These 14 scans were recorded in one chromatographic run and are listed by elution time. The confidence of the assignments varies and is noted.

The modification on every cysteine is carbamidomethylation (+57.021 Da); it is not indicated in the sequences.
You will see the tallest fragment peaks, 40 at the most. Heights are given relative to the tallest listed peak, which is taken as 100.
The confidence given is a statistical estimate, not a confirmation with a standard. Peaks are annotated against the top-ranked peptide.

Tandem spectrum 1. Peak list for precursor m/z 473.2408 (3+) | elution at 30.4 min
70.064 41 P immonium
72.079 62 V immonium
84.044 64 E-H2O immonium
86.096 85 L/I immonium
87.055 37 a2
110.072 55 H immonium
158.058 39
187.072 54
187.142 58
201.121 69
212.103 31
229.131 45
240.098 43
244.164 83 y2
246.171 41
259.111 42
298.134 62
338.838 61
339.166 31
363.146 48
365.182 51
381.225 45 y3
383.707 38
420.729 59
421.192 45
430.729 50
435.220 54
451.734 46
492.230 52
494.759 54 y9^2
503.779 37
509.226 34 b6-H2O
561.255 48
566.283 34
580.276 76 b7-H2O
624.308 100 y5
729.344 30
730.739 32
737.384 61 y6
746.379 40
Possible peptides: {"GGTVDPAT[-18.0106]LNEHPK": 0.80, "something else": 0.20}

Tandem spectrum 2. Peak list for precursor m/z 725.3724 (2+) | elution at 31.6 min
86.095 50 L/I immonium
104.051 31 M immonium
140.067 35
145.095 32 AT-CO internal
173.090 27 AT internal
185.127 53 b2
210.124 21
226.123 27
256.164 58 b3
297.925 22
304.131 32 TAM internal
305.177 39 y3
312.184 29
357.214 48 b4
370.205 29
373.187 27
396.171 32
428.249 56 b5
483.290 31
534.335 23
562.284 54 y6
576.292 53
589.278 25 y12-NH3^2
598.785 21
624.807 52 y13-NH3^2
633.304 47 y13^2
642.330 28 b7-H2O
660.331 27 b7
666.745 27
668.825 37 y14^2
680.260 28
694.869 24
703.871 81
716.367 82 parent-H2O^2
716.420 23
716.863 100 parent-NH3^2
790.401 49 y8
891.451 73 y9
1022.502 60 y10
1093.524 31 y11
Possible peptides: {"IAATAMTGK[+43.0058]GAESAK": 0.80, "something else": 0.20}

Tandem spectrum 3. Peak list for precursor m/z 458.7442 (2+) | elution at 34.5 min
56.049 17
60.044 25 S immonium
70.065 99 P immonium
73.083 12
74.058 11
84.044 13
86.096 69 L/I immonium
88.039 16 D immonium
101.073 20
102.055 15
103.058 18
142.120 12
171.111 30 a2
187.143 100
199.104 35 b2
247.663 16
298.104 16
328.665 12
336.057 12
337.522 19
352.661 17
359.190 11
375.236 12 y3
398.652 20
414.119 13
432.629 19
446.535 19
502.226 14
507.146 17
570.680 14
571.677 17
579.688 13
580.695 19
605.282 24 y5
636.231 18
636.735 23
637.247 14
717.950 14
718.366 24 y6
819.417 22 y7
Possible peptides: {"PTLDDISR": 0.90}
Modifications: none | Precursor mass error: +8.4 ppm | Species: Haloferax mediterranei | Residues the ladder does not order: I6-R8

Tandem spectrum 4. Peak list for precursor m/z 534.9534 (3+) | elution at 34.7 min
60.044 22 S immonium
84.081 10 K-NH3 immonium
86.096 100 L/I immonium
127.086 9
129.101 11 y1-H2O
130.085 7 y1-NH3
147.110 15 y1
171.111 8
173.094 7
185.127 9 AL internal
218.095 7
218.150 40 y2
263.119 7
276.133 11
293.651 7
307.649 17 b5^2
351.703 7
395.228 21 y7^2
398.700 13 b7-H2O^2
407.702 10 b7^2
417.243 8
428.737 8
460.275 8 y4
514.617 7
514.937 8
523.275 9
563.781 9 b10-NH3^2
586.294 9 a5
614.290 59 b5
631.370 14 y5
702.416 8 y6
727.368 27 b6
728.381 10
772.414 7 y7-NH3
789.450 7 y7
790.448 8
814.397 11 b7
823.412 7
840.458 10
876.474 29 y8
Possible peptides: {"EREQALSSAK[+43.0058]LEAK": 0.90}
Modifications: carbamylation on K10 | Precursor mass error: +0.7 ppm | Species: Haloferax mediterranei | Residues the ladder does not order: E1-A5, L11-E12

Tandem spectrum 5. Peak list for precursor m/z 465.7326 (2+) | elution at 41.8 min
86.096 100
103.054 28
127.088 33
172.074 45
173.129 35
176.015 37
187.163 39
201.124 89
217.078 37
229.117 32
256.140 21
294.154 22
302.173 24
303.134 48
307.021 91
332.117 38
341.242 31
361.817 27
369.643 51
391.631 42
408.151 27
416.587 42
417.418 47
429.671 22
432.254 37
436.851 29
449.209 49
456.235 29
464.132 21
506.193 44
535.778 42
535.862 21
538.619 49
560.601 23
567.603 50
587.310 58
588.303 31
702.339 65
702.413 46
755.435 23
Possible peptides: no peptide assigned

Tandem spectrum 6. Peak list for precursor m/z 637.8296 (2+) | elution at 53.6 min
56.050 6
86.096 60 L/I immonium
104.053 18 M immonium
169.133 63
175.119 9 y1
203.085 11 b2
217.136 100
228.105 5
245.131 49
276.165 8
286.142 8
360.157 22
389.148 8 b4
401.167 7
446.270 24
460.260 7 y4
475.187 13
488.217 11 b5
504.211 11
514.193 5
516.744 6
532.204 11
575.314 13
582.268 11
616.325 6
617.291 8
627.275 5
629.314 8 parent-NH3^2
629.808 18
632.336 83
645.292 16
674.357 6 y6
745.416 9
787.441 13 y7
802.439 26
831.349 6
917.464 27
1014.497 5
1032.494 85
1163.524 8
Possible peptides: {"MAADVLDVGK[+43.0058]GR": 0.75, "something else": 0.25}

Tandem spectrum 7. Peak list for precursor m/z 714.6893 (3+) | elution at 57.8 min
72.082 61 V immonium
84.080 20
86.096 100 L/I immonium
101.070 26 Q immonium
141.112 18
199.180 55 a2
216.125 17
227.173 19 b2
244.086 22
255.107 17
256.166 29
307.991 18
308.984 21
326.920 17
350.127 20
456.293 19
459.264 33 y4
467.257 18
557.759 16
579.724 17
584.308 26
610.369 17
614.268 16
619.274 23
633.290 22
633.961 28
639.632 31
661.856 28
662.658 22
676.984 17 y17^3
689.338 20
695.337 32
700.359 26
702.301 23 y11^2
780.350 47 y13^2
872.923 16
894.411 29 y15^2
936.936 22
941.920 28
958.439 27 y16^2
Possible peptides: {"IIQGK[+43.0058]GVNDWYHNDLGNR": 0.40, "something else": 0.60}

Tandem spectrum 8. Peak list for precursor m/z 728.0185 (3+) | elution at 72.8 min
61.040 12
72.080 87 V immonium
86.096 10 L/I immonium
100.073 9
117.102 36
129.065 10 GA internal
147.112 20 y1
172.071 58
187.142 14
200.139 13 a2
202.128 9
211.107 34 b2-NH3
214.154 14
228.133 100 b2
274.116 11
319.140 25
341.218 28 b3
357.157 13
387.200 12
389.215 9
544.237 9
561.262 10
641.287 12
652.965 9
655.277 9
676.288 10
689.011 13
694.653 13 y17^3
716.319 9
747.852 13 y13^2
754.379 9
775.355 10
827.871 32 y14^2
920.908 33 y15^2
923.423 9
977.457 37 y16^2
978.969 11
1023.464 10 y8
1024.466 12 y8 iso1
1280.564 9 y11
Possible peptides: {"VQLWCTIGAEDEREAFEK with an M+1 precursor": 0.90}
Modifications: only the fixed ones | Species: Haloferax mediterranei | Residues the ladder does not order: T6-I7, G8-E10, D11-E17

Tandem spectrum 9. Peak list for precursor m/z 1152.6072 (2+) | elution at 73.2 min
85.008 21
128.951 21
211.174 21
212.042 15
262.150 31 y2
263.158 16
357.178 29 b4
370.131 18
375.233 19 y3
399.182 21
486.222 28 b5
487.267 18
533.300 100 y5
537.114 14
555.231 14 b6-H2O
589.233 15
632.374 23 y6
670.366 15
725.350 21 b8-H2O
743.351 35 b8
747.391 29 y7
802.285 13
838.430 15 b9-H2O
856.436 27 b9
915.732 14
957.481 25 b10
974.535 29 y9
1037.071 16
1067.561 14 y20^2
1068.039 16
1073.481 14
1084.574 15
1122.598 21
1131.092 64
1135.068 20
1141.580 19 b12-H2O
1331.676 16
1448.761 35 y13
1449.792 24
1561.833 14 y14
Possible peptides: {"AVDAESGLLTTTK[+43.0058]QVDVGTISR": 0.85, "something else": 0.15}
Modifications: carbamylation on K13 | Precursor mass error: +1.3 ppm | Species: Haloferax mediterranei | Residues the ladder does not order: A1-V2, D3-A4, S6-L8, T11-K13, Q14-V15, G18-T19, S21-R22

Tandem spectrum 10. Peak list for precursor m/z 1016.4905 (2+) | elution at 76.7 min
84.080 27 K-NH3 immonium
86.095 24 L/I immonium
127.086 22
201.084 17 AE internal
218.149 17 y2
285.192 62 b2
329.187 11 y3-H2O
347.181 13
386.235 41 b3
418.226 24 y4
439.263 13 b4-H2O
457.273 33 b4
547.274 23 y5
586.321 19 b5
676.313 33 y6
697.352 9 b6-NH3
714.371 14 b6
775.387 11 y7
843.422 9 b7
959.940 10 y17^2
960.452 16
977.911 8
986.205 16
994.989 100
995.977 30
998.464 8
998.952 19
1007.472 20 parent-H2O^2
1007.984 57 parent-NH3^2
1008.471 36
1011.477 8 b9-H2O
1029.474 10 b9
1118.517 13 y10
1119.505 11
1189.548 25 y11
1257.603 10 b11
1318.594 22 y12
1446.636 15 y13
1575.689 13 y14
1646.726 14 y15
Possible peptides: {"IK[+43.0058]TAEQEADDIVEEAEAK": 0.85, "something else": 0.15}
Modifications: carbamylation on K2 | Precursor mass error: +1.0 ppm | Species: Haloferax mediterranei | Residues the ladder does not order: D10-I11, A15-E16, A17-K18

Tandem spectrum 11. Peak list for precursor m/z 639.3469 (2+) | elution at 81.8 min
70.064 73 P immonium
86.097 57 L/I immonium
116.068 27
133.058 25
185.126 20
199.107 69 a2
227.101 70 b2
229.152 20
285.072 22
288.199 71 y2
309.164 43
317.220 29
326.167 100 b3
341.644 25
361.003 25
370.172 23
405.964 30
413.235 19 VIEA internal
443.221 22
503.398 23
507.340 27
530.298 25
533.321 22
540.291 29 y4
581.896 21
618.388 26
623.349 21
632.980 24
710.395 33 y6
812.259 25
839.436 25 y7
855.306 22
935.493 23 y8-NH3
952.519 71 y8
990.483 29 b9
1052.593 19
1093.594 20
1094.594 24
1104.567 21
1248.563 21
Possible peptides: {"PEVIEAVHDLR": 0.99}
Modifications: none | Precursor mass error: +1.3 ppm | Species: Haloferax mediterranei | Residues the ladder does not order: P1-E2, A6-V7, H8-D9, L10-R11

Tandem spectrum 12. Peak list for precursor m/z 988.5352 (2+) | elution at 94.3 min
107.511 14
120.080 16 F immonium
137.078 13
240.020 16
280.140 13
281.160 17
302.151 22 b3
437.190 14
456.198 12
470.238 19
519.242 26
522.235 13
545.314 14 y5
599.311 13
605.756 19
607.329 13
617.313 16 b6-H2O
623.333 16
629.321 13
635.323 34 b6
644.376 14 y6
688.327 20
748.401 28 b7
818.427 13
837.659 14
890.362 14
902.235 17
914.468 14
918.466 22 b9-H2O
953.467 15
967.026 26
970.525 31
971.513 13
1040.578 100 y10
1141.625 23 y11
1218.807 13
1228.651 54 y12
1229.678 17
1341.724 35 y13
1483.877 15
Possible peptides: {"LGMFSVISTPAVEVAGK[+43.0058]AR": 0.40, "something else": 0.60}

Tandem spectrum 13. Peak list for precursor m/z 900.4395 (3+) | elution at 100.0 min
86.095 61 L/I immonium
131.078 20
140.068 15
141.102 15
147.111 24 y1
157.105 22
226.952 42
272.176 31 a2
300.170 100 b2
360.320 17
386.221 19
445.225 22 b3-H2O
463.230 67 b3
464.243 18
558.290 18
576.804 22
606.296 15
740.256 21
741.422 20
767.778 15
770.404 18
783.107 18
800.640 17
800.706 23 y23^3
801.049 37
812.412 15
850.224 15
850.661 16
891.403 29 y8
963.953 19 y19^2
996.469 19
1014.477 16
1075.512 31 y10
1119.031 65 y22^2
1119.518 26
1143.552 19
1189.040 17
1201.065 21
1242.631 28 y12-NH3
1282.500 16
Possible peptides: {"LWYPNVSVSAEDGAIAIESDVENAK and a sodium ion in place of a proton (+21.982 Da), position not fixed by the fragments": 0.40, "something else": 0.60}

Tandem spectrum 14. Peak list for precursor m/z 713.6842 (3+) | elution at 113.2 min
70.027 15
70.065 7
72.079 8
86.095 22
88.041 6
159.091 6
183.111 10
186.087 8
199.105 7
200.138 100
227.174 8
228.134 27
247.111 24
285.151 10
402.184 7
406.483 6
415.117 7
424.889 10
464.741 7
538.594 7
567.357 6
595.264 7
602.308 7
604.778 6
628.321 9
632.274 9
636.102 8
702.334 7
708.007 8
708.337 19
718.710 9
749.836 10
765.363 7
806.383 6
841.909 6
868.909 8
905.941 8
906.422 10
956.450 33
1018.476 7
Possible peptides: not identified

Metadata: Organism: Haloferax mediterranei ATCC 33500. The sample: strain: R-4 (ATCC 33500); material: membrane fraction (detergent micelles); genotype: wild type; treatment: anaerobic with 50 mM nitrate (denitrifying); time: 6 days anaerobic incubation; medium: 20% salt water with 0.5% yeast extract; extract: Triton X-100 solubilised membrane proteins; method: reversed-phase peptide LC, positive ESI QTOF, Auto MS/MS. The sample was digested using trypsin. The data were collected using CID fragmentation.